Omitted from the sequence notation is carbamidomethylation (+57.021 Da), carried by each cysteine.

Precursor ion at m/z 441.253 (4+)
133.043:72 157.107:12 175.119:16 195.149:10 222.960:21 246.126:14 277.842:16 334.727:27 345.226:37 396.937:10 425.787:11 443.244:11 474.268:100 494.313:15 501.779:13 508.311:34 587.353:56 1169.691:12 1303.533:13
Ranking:
1. RLIRPIEHCLEGIR 90%
Chemical formula: C76H132N26O20S
Calculated mass: 1760.9832 Da
Intensity explained: 66%
Backbone bonds with an ion: 5 of 13
Source protein: Probable tRNA pseudouridine synthase B (truB, A0A060HG65)
Position in protein: 227-240
Organism: Nitrososphaera viennensis
Precursor neutral mass: 1760.983 Da
Fragment matches: 133.04 (immonium C(cam)), 157.11 (y1-H2O), 175.12 (y1), 345.23 (y3), 474.27 (y4), 508.31 (b8 2+), 587.35 (y5)

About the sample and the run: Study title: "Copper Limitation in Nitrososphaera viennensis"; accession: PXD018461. In terms of species, the sample is from Nitrososphaera viennensis EN76. Conditions of this sample: strain: EN76; material: cells; treatment: copper limitation (TETA chelator); time: 13 days; extract: TRIzol protein extract. Digestion enzyme: trypsin. The instrument was Q Exactive Plus. Fragments with a clear isotope pattern were recalculated as singly charged ions.